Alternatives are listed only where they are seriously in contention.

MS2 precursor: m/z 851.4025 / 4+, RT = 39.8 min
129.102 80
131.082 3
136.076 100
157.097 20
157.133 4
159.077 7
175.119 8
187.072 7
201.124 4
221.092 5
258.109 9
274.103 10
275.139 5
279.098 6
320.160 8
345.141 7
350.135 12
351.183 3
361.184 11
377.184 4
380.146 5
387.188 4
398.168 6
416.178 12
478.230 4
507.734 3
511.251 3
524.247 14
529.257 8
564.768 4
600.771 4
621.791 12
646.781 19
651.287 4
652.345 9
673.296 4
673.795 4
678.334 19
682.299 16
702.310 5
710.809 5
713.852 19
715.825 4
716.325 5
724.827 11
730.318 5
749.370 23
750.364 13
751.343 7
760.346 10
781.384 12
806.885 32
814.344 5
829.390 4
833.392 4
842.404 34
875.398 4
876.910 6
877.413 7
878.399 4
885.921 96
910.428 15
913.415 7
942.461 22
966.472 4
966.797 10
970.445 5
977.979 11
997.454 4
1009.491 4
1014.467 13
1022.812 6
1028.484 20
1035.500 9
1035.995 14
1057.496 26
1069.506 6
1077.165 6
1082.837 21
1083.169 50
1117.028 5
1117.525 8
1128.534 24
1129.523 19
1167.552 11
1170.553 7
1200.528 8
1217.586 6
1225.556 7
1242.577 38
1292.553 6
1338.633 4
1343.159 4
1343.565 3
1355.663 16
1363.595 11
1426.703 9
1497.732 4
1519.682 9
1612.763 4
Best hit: GVYGENVNHVTYDAISADAALNAFEEKYGER, very strong, 99%
Modified residues: none
Calculated monoisotopic mass: 3401.5800 Da
Precursor error: +0.3 ppm
Matched intensity: 82%
Backbone bonds with an ion: 25 of 30
Protein: 4Fe-4S ferredoxin iron-sulfur binding domain-containing protein (Celly_1857, F0RCI3)
Residues: 204-234
Organism: Cellulophaga lytica
Observed mass: 3401.581 Da
Order not fixed by the main ion series: G1-V2, N6-H9, G29-E30
Peaks accounted for:
136.076 Y immonium
885.921 y16^2+
129.102 a2
1083.169 y29^3+ iso1
1242.577 y10
842.404 y15^2+
806.885 y14^2+
1057.496 y8
1128.534 y9
749.370 y13^2+
942.461 y17^2+
1082.837 y29^3+
1028.484 y28^3+
157.097 b2
713.852 y12^2+
678.334 y11^2+
1129.523 b22-17^2+
1355.663 y11
910.428 y7
1035.995 y19^2+ iso1
524.247 y4
350.135 internal YGE
781.384 y6
621.791 y10^2+
977.979 y18^2+
1167.552 y21^2+
724.827 b13^2+
361.184 y3
274.103 internal SAD
760.346 b14^2+
1035.500 y19^2+
652.345 y5
1426.703 y12
258.109 internal ADA
1519.682 b14
1117.525 y20^2+ iso1
529.257 y8^2+
320.160 b3
175.119 y1
1225.556 y10-17
877.413 y16-17^2+
345.141 internal SADA
159.077 internal SA
187.072 internal GE
1170.553 b11
751.343 b14-18^2+
876.910 y16-18^2+
279.098 internal YD
1069.506 b10
1117.028 y20^2+
716.325 b13-18^2+ iso1
702.310 b7-17
380.146 internal TYD
970.445 b9
221.092 internal YG
564.768 y9^2+
377.184 b4
1497.732 y13
966.472 y26^3+
387.188 internal EEK
201.124 internal VT
1338.633 y11-17
478.230 internal EKYG
715.825 b13-18^2+
1612.763 y14
131.082 internal SA-28

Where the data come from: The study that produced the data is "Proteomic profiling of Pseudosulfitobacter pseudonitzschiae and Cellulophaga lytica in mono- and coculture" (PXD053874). Organisms in this study: Cellulophaga lytica and Pseudosulfitobacter pseudonitzschiae. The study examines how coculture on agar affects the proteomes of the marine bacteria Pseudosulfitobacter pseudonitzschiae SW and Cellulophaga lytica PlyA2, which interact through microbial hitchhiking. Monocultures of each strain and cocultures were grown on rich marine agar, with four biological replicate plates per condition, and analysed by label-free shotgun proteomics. Conditions of this sample: material: cells from agar colonies; medium: RMAR agar (1.2% agar). Enzyme used for proteolysis: trypsin. Acquisition details: instrument Orbitrap Exploris 480, fragmentation HCD.